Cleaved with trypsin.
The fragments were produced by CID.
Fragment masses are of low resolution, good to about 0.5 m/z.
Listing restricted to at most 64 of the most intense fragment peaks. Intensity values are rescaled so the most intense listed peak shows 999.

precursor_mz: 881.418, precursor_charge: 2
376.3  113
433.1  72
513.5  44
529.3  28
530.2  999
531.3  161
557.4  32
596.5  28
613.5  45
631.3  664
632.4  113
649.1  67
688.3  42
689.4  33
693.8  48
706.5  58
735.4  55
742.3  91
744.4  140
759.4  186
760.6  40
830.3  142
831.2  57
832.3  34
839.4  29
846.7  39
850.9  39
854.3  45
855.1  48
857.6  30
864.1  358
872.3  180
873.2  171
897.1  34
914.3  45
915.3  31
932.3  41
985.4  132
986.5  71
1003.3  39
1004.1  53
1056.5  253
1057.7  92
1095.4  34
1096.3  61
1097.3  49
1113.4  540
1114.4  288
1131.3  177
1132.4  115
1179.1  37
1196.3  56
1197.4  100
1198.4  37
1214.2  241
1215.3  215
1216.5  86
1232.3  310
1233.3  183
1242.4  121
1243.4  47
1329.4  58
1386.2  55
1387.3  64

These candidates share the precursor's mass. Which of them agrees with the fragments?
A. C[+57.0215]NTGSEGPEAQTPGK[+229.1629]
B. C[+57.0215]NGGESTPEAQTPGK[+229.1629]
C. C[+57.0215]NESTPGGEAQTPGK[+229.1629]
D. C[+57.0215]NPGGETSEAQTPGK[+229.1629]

The answer is A. Looking at matched b and y ions, we get 20 for A, 15 for B, 14 for C and 13 for D.

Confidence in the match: very high, 99%
What each peak is: y3 = 530.2, y4 = 631.3, y9 = 1113.4, b12 = 1232.3, y9 isotope = 1114.4, y8 = 1056.5, b12-H2O = 1214.2, b12-H2O isotope = 1215.3, y5 = 759.4, b12 isotope = 1233.3, precursor-H2O 2+ = 872.3, b11 = 1131.3, y3 isotope = 531.3, y6 = 830.3, y13 2+ = 744.4, b10-H2O = 985.4, y10 = 1242.4, b11 isotope = 1132.4, y4 isotope = 632.4, y1 = 376.3, y8 isotope = 1057.7, y5-NH3 = 742.3, b10-H2O isotope = 986.5, b6 = 649.1, y6 isotope = 831.2, y10 isotope = 1243.4, b9-H2O = 914.3, b9 = 932.3, y5 isotope = 760.6, b10 = 1003.3, y9-H2O = 1095.4, y9 2+ = 557.4